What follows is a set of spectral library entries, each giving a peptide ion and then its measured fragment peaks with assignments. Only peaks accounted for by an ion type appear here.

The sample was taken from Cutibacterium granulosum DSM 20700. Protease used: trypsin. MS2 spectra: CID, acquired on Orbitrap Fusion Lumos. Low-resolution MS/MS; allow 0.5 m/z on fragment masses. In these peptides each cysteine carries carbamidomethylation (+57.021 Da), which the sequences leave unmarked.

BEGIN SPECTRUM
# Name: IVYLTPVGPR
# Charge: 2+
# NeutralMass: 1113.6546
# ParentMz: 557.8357
175.1 ... 29 <y1>
185.2 ... 327 <a2>
213.1 ... 534 <b2>
272.3 ... 24 <y2>
329.2 ... 51 <y3>
376.2 ... 109 <b3>
452.0 ... 242 <y8(2+)>
461.3 ... 88 <a4>
489.3 ... 375 <b4>
490.3 ... 112 <b4 13C>
508.4 ... 86 <y5-NH3>
509.3 ... 35 <y5-NH3 13C>
525.3 ... 440 <y5>
526.4 ... 202 <y5 13C>
549.2 ... 443 <parent-H2O(2+)>
590.3 ... 587 <b5>
591.4 ... 194 <b5 13C>
626.4 ... 396 <y6>
739.5 ... 262 <y7>
740.5 ... 89 <y7 13C>
902.6 ... 999 <y8>
END SPECTRUM
Assignment confidence: firm

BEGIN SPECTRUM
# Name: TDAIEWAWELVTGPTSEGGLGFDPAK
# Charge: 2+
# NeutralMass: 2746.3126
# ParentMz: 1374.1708
430.3 ... 30 <y4>
634.4 ... 110 <y6>
635.3 ... 44 <y6 13C>
716.4 ... 32 <b6>
769.5 ... 33 <b7-H2O>
804.4 ... 23 <y8>
861.6 ... 95 <y9>
862.6 ... 61 <y9 13C>
955.5 ... 30 <b8-H2O>
990.6 ... 40 <y10>
991.5 ... 21 <y10 13C>
1074.5 ... 22 <a9>
1077.6 ... 73 <y11>
1078.6 ... 44 <y11 13C>
1084.6 ... 43 <b9-H2O>
1102.6 ... 129 <b9>
1103.6 ... 73 <b9 13C>
1187.7 ... 25 <a10>
1197.6 ... 54 <b10-H2O>
1215.7 ... 224 <b10>
1216.7 ... 130 <b10 13C>
1275.8 ... 407 <y13>
1276.8 ... 329 <y13 13C>
1296.7 ... 69 <b11-H2O>
1314.8 ... 301 <b11>
1332.7 ... 999 <y14>
1333.7 ... 780 <y14 13C>
1397.8 ... 81 <b12-H2O>
1415.8 ... 240 <b12>
1416.8 ... 233 <b12 13C>
1433.8 ... 668 <y15>
1434.8 ... 619 <y15 13C>
1454.8 ... 108 <b13-H2O>
1455.8 ... 88 <b13-H2O 13C>
1472.8 ... 56 <b13>
1473.7 ... 59 <b13 13C>
1532.9 ... 260 <y16>
1533.9 ... 254 <y16 13C>
1646.0 ... 148 <y17>
1647.0 ... 153 <y17 13C>
1671.0 ... 25 <b15>
1672.0 ... 23 <b15 13C>
1775.0 ... 96 <y18>
1776.0 ... 91 <y18 13C>
1961.1 ... 73 <y19>
END SPECTRUM
Assignment confidence: firm

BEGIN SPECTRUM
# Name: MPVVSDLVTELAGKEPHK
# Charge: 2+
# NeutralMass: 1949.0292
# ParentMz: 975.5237
381.2 ... 457 <y3>
399.3 ... 138 <a4>
427.3 ... 148 <b4>
492.2 ... 288 <y4-H2O>
510.2 ... 353 <y4>
611.3 ... 271 <b6-H2O>
638.4 ... 130 <y5>
661.4 ... 191 <y12(2+)>
695.4 ... 965 <y6>
762.6 ... 494 <y14(2+)>
766.5 ... 593 <y7>
841.5 ... 316 <b8>
861.6 ... 356 <y16(2+)>
879.5 ... 493 <y8>
942.5 ... 180 <b9>
966.7 ... 633 <parent-H2O(2+)>
1008.4 ... 163 <y9>
1053.6 ... 189 <b10-H2O>
1071.6 ... 167 <b10>
1109.6 ... 999 <y10>
1110.6 ... 329 <y10 13C>
1208.8 ... 491 <y11>
1209.8 ... 191 <y11 13C>
1255.7 ... 345 <b12>
1321.8 ... 470 <y12>
1322.8 ... 142 <y12 13C>
1436.8 ... 307 <y13>
1523.9 ... 484 <y14>
1524.8 ... 226 <y14 13C>
1569.9 ... 742 <b15>
1570.8 ... 463 <b15 13C>
1622.9 ... 176 <y15>
END SPECTRUM
Assignment confidence: firm